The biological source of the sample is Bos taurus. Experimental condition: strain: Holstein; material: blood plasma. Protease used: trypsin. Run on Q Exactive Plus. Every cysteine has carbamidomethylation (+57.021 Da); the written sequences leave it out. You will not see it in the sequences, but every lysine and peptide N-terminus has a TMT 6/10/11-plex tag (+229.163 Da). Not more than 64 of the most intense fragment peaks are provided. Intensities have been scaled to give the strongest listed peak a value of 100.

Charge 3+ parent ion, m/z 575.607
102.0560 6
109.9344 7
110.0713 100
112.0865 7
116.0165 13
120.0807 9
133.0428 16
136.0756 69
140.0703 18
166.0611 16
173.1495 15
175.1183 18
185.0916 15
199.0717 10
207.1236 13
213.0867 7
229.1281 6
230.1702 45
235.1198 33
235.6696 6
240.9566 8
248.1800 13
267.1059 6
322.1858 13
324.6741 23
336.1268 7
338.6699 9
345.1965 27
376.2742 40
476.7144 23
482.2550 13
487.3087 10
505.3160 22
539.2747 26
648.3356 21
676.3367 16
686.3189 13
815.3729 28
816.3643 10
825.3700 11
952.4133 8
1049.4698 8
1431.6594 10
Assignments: y1 +R at 175.1183; y2 +F at 322.1858; y5 +SYN at 686.3189; y6 +E at 815.3729; y7 +H at 952.4133; y7++ at 476.7144; y8 +P at 1049.4698; b1 +D at 345.1965; b2 +H at 482.2550; b3 +G at 539.2747; b4 +H at 676.3367; b4++ at 338.6699; a4 at 648.3356; int(HP-CO) at 207.1236; int(HP) at 235.1198; int(HE) at 267.1059; imm(E) at 102.0560; imm(H) at 110.0713; imm(R-NH3) at 112.0865; imm(F) at 120.0807; imm(Y) at 136.0756; tag ion at 230.1702
Top hit: DHGHPHESYNFR, 0.99
Formula: C73[13C]4H106N23[15N]O22 | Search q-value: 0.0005 | Precursor neutral mass: 1723.799 Da | Order not fixed by the main ion series: S8-N10